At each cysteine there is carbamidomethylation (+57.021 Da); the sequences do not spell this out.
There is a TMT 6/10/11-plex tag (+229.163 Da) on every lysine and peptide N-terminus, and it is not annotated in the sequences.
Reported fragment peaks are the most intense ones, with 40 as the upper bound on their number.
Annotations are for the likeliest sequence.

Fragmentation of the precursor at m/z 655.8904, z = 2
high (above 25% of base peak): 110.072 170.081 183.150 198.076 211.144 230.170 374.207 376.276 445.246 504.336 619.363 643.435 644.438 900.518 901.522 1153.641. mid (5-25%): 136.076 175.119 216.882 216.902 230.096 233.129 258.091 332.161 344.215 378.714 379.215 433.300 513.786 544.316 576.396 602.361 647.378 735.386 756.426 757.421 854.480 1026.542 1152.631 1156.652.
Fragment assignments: 376.276 = y1 +K, 576.396 = y3 +IS, 854.480 = y5 +YD, 344.215 = b1 +N, 735.386 = b4 +IYD, 647.378 = precursor-NH3++, 136.076 = Y immonium, 230.170 = whole tag
Best hit: NIYDISK 90%
PTMs: only the fixed ones | Chemical formula: C54[13C]8H101N11[15N]2O17 | Theoretical neutral mass: 1309.7647 Da | Error: +1.1 ppm | Matched intensity: 17% | Bond coverage: 4 of 6 | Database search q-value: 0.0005 | Organism: Rattus norvegicus | Residues whose order the peaks leave open: Y3-D4, I5-S6

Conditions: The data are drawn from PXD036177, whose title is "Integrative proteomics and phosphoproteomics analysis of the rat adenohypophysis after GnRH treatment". Sampled organism(s): Rattus norvegicus. Conditions of this sample: material: adenohypophysis; multiplexed conditions: negative control and GnRH (gonadorelin) treated. Proteolysis: trypsin. Run on Q Exactive HF, fragmented with HCD.